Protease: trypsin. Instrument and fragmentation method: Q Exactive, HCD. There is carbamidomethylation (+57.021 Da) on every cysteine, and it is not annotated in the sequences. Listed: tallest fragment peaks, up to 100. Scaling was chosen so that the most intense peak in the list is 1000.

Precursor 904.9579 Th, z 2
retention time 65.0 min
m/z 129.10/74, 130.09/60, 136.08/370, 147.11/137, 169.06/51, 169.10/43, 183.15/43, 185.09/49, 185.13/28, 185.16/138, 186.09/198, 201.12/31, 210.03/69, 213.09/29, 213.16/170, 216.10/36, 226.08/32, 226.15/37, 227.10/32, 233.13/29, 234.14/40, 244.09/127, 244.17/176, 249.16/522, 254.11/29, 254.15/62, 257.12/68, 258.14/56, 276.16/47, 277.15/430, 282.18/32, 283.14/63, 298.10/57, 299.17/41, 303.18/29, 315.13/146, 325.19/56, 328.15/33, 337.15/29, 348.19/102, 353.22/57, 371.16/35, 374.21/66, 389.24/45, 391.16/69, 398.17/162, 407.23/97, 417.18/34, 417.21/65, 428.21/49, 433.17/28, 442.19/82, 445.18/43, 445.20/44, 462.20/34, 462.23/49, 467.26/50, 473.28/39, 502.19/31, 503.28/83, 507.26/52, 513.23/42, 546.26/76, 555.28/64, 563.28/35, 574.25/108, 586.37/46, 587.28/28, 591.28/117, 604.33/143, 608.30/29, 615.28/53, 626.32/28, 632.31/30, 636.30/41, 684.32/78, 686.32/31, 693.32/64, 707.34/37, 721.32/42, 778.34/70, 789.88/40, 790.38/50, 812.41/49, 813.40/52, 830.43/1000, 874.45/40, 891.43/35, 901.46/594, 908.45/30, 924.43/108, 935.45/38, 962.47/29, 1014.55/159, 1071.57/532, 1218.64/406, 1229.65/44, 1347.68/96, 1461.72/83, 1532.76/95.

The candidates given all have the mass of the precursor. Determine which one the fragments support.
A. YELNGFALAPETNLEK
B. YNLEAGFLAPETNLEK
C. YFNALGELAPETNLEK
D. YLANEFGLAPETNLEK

Answer: D

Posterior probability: 0.99
Assigned peaks: y1-H2O at 129.10, y1-NH3 at 130.09, imm(Y) at 136.08, y1 at 147.11, internal AP at 169.10, internal LA at 185.13, internal AN at 186.09, internal TN at 216.10, internal NE-H2O at 226.08, internal PE at 227.10, internal NE at 244.09, a2 at 249.16, y2-H2O at 258.14, y2 at 276.16, b2 at 277.15, internal LAP at 282.18, internal LAN at 299.17, internal ANE at 315.13, internal PET at 328.15, b3 at 348.19, y3 at 389.24, internal NEF at 391.16, internal LANE at 428.21, internal PETN at 442.19, b4-NH3 at 445.20, internal ANEF at 462.20, b4 at 462.23, y4 at 503.28, internal PETNL at 555.28, a5 at 563.28, b5-NH3 at 574.25, b5 at 591.28, y5 at 604.33, internal PETNLE at 684.32, b6-NH3 at 721.32, b7-NH3 at 778.34, y7-H2O at 812.41, y7-NH3 at 813.40, y7 at 830.43, b8-NH3 at 891.43, y8 at 901.46, b8 at 908.45, b9-NH3 at 962.47, y9 at 1014.55, y10 at 1071.57, y11 at 1218.64, y12 at 1347.68, y13 at 1461.72, y14 at 1532.76